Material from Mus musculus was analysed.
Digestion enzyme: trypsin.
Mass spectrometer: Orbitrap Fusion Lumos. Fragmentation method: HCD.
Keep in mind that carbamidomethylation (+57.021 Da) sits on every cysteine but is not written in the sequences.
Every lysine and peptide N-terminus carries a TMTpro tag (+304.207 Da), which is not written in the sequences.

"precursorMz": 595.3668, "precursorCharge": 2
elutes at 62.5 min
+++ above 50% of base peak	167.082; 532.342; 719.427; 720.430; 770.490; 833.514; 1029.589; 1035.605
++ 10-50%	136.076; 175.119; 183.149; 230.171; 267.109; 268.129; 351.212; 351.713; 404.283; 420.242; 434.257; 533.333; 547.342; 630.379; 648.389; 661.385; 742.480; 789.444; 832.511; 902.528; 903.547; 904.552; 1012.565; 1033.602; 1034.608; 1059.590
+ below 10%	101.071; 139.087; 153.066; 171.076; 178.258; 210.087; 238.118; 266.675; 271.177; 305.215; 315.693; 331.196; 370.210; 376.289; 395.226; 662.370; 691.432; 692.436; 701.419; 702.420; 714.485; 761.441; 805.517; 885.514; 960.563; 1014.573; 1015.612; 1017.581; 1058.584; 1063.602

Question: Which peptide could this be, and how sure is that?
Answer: DLQQLLR
Assignment confidence: 99%

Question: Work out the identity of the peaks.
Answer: 101.071 [immonium Q], 175.119 [y1], 271.177 [y2-NH3], 305.215 [tag ion], 420.242 [b1], 661.385 [b3], 770.490 [y6], 789.444 [b4], 902.528 [b5], 1015.612 [b6]

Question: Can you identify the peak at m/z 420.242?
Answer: Ion: b1. m/z: 420.242. Corresponds to the first residue (D), charge 1+.

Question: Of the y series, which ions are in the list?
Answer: y1 and y6.

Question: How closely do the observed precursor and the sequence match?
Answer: From the calculated m/z, 595.3648, an error of +3.3 ppm follows.

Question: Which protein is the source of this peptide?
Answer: Ankyrin 2, brain (Ank2, S4R2Q9), residues 403 to 409.